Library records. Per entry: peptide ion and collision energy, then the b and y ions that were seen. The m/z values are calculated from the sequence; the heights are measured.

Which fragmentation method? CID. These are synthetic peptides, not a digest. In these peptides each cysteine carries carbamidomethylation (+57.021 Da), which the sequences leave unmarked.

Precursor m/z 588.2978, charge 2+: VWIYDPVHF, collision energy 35
166.086	7	y1
286.155	651	b2
303.145	30	y2
399.239	207	b3
402.214	5	y3
445.724	29	y7++
499.266	115	y4
505.758	383	b8++
538.764	60	y8++
562.302	78	b4
614.293	131	y5
677.329	78	b5
774.382	1	b6
777.357	511	y6
873.451	14	b7
890.441	999	y7
1010.509	77	b8
1076.520	15	y8

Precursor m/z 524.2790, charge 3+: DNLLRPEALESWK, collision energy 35
147.113	1	y1
167.100	6	y2++
210.616	1	y3++
230.077	287	b2
275.137	7	y4++
306.677	47	b5++
331.679	39	y5++
333.192	7	y2
343.161	173	b3
355.203	7	b6++
367.198	20	y6++
420.224	59	y3
431.719	6	y7++
455.243	26	b8++
456.245	56	b4
480.245	352	y8++
511.785	29	b9++
549.267	145	y4
558.296	523	y9++
576.306	21	b10++
612.346	73	b5
614.838	999	y10++
619.822	16	b11++
662.351	68	y5
671.380	670	y11++
709.399	4	b6
712.862	19	b12++
728.401	15	y12++
733.388	68	y6
838.442	5	b7
862.430	10	y7
909.479	8	b8
959.483	51	y8
1022.563	1	b9
1151.605	1	b10
1228.668	1	y10

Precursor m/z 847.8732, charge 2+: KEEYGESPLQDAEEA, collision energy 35
258.145	8	b2
348.140	19	y3
387.187	32	b3
412.177	1	b7++
419.177	21	y4
517.245	4	b9++
534.204	47	y5
550.251	100	b4
581.275	5	b10++
607.272	25	b5
638.788	6	b11++
662.263	99	y6
674.307	82	b12++
736.315	456	b6
738.828	324	b13++
775.347	14	y7
803.349	999	b14++
823.347	552	b7
872.400	435	y8
920.400	13	b8
959.432	372	y9
1033.484	193	b9
1088.474	13	y10
1145.496	151	y11
1161.542	274	b10
1276.569	106	b11
1308.559	80	y12
1347.606	176	b12
1437.602	22	y13
1476.649	236	b13
1566.644	3	y14

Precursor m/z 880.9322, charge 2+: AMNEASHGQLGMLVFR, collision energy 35
317.128	7	b3
322.187	65	y2
399.664	4	b8++
421.256	107	y3
446.170	24	b4
463.693	3	b9++
482.276	16	y8++
517.208	33	b5
534.340	125	y4
548.746	4	b11++
579.316	109	y10++
604.240	39	b6
614.266	16	b12++
622.832	67	y11++
658.351	69	y12++
665.380	66	y5
670.808	14	b13++
720.342	4	b14++
722.402	505	y6
722.872	505	y13++
741.298	181	b7
779.893	288	y14++
793.876	11	b15++
798.320	122	b8
835.486	270	y7
845.414	96	y15++
926.378	178	b9
963.544	213	y8
1020.566	999	y9
1039.463	234	b10
1096.484	59	b11
1157.625	557	y10
1227.525	134	b12
1244.657	448	y11
1315.694	187	y12
1340.609	134	b13
1439.677	148	b14
1444.737	25	y13
1558.779	25	y14
1586.745	86	b15

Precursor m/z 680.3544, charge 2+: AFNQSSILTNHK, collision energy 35
219.113	40	b2
284.172	70	y2
333.156	66	b3
363.219	22	y6++
398.215	166	y3
450.251	13	y8++
461.214	115	b4
499.262	474	y4
514.280	119	y9++
548.246	116	b5
571.302	999	y10++
607.302	30	b11++
612.346	584	y5
635.278	70	b6
644.836	286	y11++
725.430	262	y6
748.362	46	b7
812.462	585	y7
861.446	81	b8
899.495	819	y8
962.494	40	b9
1027.553	203	y9
1076.537	18	b10
1141.596	148	y10
1213.596	95	b11
1288.664	1	y11

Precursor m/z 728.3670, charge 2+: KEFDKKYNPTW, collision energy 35
205.097	2	y1
258.145	48	b2
306.145	72	y2
324.671	6	b5++
403.198	284	y3
405.213	41	b3
468.751	29	y7++
470.250	17	b7++
517.241	72	y4
520.240	413	b4
526.264	74	y8++
527.272	67	b8++
575.798	96	b9++
599.798	109	y9++
626.322	999	b10++
648.335	220	b5
664.320	511	y10++
680.304	65	y5
776.430	110	b6
808.399	197	y6
936.494	442	y7
939.493	96	b7
1051.521	91	y8
1053.536	448	b8
1150.589	9	b9
1198.589	241	y9
1251.637	9	b10
1327.632	77	y10

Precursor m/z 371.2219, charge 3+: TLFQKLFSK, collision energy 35
117.576	1	y2++
147.113	15	y1
191.110	4	y3++
215.139	582	b2
234.145	32	y2
247.652	37	y4++
309.684	7	b5++
311.700	30	y5++
362.207	11	b3
381.213	120	y3
439.760	1	b7++
449.263	999	y7++
483.276	5	b8++
490.266	13	b4
494.297	57	y4
505.805	355	y8++
618.361	17	b5
622.392	81	y5
731.445	4	b6
750.451	8	y6
878.513	1	b7
897.519	2	y7
965.545	1	b8
1010.603	1	y8

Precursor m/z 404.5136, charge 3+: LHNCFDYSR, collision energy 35
126.079	1	b2++
175.119	30	y1
183.100	5	b3++
213.111	63	y3++
251.150	45	b2
262.151	191	y2
263.116	87	b4++
270.624	58	y4++
336.650	354	b5++
344.158	66	y5++
365.193	18	b3
394.163	999	b6++
425.214	627	y3
475.695	139	b7++
481.195	34	y7++
519.211	13	b8++
525.224	159	b4
540.241	691	y4
549.725	9	y8++
672.292	46	b5
687.310	12	y5
787.319	46	b6
847.340	1	y6
961.383	1	y7

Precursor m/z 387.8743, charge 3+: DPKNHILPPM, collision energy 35
150.058	79	y1
171.095	2	b3++
213.087	9	b2
228.116	3	b4++
247.111	35	y2
296.646	19	b5++
341.182	4	b3
344.164	47	y3
353.188	22	b6++
409.730	129	b7++
455.225	5	b4
457.248	13	y4
458.256	999	b8++
475.268	7	y8++
506.782	669	b9++
523.794	11	y9++
570.332	1	y5
592.284	3	b5
707.391	1	y6
818.452	2	b7
821.434	1	y7
915.505	1	b8

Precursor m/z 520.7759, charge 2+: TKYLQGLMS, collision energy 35
230.150	269	b2
237.090	470	y2
346.192	6	b6++
350.174	69	y3
393.213	42	b3
402.734	170	b7++
407.196	388	y4
468.255	833	b8++
470.252	10	y8++
506.297	450	b4
535.254	329	y5
634.356	740	b5
648.339	52	y6
691.377	29	b6
804.461	999	b7
811.402	629	y7
935.502	321	b8
939.497	7	y8

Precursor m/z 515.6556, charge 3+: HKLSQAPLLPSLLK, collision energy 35
147.113	6	y1
187.144	24	y3++
190.126	1	b3++
230.660	4	y4++
260.197	34	y2
266.161	14	b2
279.186	43	y5++
297.672	14	b5++
333.190	88	b6++
335.729	25	y6++
373.281	53	y3
379.245	40	b3
381.716	73	b7++
392.271	13	y7++
438.259	184	b8++
440.797	999	y8++
460.313	50	y4
466.277	44	b4
476.315	98	y9++
494.801	504	b9++
540.345	27	y10++
543.327	25	b10++
557.366	416	y5
586.843	45	b11++
594.336	57	b5
640.403	17	y12++
643.385	76	b12++
665.373	389	b6
670.450	166	y6
699.927	38	b13++
704.450	13	y13++
762.426	4	b7
783.534	75	y7
875.510	13	b8
880.587	273	y8
951.624	19	y9
988.594	10	b9
1172.679	1	b11
1279.798	1	y12